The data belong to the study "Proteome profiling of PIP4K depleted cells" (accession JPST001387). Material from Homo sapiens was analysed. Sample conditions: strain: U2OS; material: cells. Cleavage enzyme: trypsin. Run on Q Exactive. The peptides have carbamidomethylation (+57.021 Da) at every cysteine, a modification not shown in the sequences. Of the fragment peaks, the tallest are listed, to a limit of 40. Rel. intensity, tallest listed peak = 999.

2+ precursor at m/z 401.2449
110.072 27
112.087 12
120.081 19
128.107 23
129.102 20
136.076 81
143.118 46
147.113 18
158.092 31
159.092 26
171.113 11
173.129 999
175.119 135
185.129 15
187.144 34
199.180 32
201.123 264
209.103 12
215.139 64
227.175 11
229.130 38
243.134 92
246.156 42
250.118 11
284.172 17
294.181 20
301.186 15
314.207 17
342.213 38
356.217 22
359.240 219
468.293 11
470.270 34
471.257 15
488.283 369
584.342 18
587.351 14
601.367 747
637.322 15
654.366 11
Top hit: SLLELAR (confidence 99%)
Modified residues: none | Monoisotopic mass: 800.4756 Da | Error: -0.4 ppm | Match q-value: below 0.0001 | Protein's organism: Homo sapiens | Order not fixed by the main ion series: S1-L2
Ions assigned:
y1: 175.119
y2: 246.156
y3: 359.240
y4: 488.283
y5: 601.367
y5++: 301.186
b2: 201.123
b3: 314.207
y1-NH3: 158.092
y2-NH3: 229.130
y3-NH3: 342.213
y4-H2O: 470.270
y4-NH3: 471.257
y5-NH3: 584.342
a2: 173.129
internal-LA: 185.129
internal-LL-CO: 199.180
internal-LE-CO: 215.139
internal-LL: 227.175
internal-LE: 243.134
internal-LLE: 356.217
immonium R-NH3: 112.087